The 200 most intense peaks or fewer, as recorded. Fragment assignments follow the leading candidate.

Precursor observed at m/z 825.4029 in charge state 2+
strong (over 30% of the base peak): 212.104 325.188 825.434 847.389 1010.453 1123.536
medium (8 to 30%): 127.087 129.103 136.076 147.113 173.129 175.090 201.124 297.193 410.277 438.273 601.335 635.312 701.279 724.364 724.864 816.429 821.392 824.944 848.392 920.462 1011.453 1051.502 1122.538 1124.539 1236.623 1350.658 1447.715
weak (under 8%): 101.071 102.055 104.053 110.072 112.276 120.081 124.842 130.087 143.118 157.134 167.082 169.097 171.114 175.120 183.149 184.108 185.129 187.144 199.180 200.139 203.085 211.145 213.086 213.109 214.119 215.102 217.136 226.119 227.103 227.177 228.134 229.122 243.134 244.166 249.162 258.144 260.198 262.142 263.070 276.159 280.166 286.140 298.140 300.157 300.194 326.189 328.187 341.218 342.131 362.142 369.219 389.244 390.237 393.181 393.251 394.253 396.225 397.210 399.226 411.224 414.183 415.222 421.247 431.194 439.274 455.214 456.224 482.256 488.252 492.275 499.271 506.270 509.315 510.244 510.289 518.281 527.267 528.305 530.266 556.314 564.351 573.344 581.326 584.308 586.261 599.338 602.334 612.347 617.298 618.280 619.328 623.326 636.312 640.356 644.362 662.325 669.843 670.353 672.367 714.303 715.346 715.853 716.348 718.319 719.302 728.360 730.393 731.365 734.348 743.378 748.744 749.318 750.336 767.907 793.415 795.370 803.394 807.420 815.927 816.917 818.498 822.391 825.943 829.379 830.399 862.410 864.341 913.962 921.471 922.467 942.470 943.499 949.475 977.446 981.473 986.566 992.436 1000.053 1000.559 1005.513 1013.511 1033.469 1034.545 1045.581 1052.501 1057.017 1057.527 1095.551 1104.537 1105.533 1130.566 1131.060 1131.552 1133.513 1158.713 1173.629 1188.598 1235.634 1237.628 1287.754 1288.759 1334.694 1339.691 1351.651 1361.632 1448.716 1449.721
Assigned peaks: 147.11 = y1 +K | 262.14 = y2 +D | 393.18 = y3 +M | 506.27 = y4 +L | 635.31 = y5 +E | 750.34 = y6 +D | 847.39 = y7 +P | 1010.45 = y8 +Y | 1123.54 = y9 +L | 1236.62 = y10 +I | 1350.66 = y11 +N | 1447.72 = y12 +P | 724.36 = y12++ | 203.09 = b2 +AM | 414.18 = b4 +PN | 527.27 = b5 +I | 640.36 = b6 +L | 129.10 = y1-H2O | 130.09 = y1-NH3 | 488.25 = y4-H2O | 617.30 = y5-H2O | 618.28 = y5-NH3 | 829.38 = y7-H2O | 992.44 = y8-H2O | 1105.53 = y9-H2O | 715.85 = y12-NH3++ | 510.24 = b5-NH3 | 623.33 = b6-NH3 | 175.09 = a2 | 499.27 = a5 | 184.11 = int(PN-CO) | 199.18 = int(IL-CO) | 200.14 = int(NI-CO) | 212.10 = int(PN) | 213.09 = int(PD) | 227.18 = int(IL) | 228.13 = int(NI) | 243.13 = int(EL) | 325.19 = int(PNI) | 341.22 = int(NIL) | 342.13 = int(PDE) | 390.24 = int(ILY) | 438.27 = int(PNIL) | 455.21 = int(PDEL) | 586.26 = int(PDELM) | 601.34 = int(PNILY) | 701.28 = int(PDELMD) | 102.06 = imm. E | 104.05 = imm. M | 136.08 = imm. Y | 213.11 = int(PN) isotope | 326.19 = int(PNI) isotope | 439.27 = int(PNIL) isotope | 602.33 = int(PNILY) isotope | 636.31 = y5 isotope | 716.35 = y12-NH3++ isotope | 724.86 = y12++ isotope | 848.39 = y7 isotope | 1011.45 = y8 isotope | 1124.54 = y9 isotope | 1237.63 = y10 isotope | 1351.65 = y11 isotope | 1448.72 = y12 isotope | 1449.72 = y12 2nd isotope
Best candidate: AMPNILYPDELMDK (confidence 99%)
Mods: none | Precursor error: +4.4 ppm | Organism: Methanococcus maripaludis | Measured neutral mass: 1648.791 Da

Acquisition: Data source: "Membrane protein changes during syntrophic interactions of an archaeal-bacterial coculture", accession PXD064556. Species listed for the study: Nitratidesulfovibrio vulgaris str. Hildenborough and Methanococcus maripaludis S2. Sample conditions: treatment: monoculture; material: whole cells; medium: CCMA medium, anaerobic, 37 °C; time: stationary phase. Proteins were proteolysed with trypsin. Acquisition: HCD on Orbitrap Exploris 480.